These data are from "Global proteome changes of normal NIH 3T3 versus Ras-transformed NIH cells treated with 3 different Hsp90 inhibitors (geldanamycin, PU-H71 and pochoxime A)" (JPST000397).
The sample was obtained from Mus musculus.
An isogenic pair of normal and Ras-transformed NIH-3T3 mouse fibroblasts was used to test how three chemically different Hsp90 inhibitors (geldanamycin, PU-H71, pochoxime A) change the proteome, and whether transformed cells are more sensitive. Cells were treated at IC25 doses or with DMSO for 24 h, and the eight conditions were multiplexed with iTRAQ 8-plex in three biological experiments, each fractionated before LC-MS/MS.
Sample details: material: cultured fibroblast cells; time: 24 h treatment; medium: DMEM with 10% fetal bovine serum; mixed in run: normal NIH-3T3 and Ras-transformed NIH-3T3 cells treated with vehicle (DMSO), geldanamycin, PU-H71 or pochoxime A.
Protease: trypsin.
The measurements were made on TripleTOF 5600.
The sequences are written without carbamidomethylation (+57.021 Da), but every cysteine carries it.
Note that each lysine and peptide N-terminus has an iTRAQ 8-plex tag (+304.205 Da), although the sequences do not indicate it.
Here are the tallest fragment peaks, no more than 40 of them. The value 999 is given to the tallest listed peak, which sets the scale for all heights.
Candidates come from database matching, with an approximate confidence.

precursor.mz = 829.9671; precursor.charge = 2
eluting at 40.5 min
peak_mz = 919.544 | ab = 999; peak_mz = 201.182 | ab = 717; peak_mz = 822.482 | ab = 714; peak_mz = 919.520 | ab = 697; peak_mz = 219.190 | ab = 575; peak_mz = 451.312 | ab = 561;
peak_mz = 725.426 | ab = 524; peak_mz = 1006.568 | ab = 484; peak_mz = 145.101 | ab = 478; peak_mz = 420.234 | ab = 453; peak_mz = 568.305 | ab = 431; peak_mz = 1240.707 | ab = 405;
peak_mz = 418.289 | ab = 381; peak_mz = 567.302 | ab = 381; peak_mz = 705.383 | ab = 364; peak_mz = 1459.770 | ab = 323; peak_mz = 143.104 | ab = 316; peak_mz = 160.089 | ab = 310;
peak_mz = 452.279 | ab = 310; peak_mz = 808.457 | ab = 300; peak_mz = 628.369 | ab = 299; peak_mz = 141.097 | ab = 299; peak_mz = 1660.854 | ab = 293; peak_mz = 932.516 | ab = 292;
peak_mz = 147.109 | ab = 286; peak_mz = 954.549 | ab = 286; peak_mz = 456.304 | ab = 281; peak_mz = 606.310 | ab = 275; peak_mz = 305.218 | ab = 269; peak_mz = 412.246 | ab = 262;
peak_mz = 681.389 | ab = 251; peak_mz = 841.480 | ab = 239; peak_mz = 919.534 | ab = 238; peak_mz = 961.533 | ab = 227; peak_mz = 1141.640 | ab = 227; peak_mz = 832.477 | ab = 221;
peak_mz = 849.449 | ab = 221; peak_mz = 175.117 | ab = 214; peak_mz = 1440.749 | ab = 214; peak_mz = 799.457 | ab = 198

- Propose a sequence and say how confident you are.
  DWVLNEFK [firm]

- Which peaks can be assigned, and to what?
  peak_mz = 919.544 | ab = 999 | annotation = ?; peak_mz = 201.182 | ab = 717 | annotation = ?; peak_mz = 822.482 | ab = 714 | annotation = ?; peak_mz = 919.520 | ab = 697 | annotation = ?; peak_mz = 219.190 | ab = 575 | annotation = ?; peak_mz = 451.312 | ab = 561 | annotation = y1;
peak_mz = 725.426 | ab = 524 | annotation = ?; peak_mz = 1006.568 | ab = 484 | annotation = ?; peak_mz = 145.101 | ab = 478 | annotation = ?; peak_mz = 420.234 | ab = 453 | annotation = b1; peak_mz = 568.305 | ab = 431 | annotation = ?; peak_mz = 1240.707 | ab = 405 | annotation = ?;
peak_mz = 418.289 | ab = 381 | annotation = ?; peak_mz = 567.302 | ab = 381 | annotation = ?; peak_mz = 705.383 | ab = 364 | annotation = b3; peak_mz = 1459.770 | ab = 323 | annotation = ?; peak_mz = 143.104 | ab = 316 | annotation = ?; peak_mz = 160.089 | ab = 310 | annotation = ?;
peak_mz = 452.279 | ab = 310 | annotation = ?; peak_mz = 808.457 | ab = 300 | annotation = ?; peak_mz = 628.369 | ab = 299 | annotation = ?; peak_mz = 141.097 | ab = 299 | annotation = ?; peak_mz = 1660.854 | ab = 293 | annotation = ?; peak_mz = 932.516 | ab = 292 | annotation = b5;
peak_mz = 147.109 | ab = 286 | annotation = ?; peak_mz = 954.549 | ab = 286 | annotation = y5; peak_mz = 456.304 | ab = 281 | annotation = ?; peak_mz = 606.310 | ab = 275 | annotation = b2; peak_mz = 305.218 | ab = 269 | annotation = ?; peak_mz = 412.246 | ab = 262 | annotation = ?;
peak_mz = 681.389 | ab = 251 | annotation = ?; peak_mz = 841.480 | ab = 239 | annotation = y4; peak_mz = 919.534 | ab = 238 | annotation = ?; peak_mz = 961.533 | ab = 227 | annotation = ?; peak_mz = 1141.640 | ab = 227 | annotation = ?; peak_mz = 832.477 | ab = 221 | annotation = ?;
peak_mz = 849.449 | ab = 221 | annotation = ?; peak_mz = 175.117 | ab = 214 | annotation = ?; peak_mz = 1440.749 | ab = 214 | annotation = ?; peak_mz = 799.457 | ab = 198 | annotation = ?

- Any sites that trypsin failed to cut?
  Zero missed sites.

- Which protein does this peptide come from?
  Probable ATP-dependent RNA helicase DDX5 (Ddx5, Q61656), residues 381 to 388.

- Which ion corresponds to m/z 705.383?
  At m/z 705.383: b3, corresponding to the first 3 residues (DWV), charge 1+.

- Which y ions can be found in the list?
  y1, y4 and y5.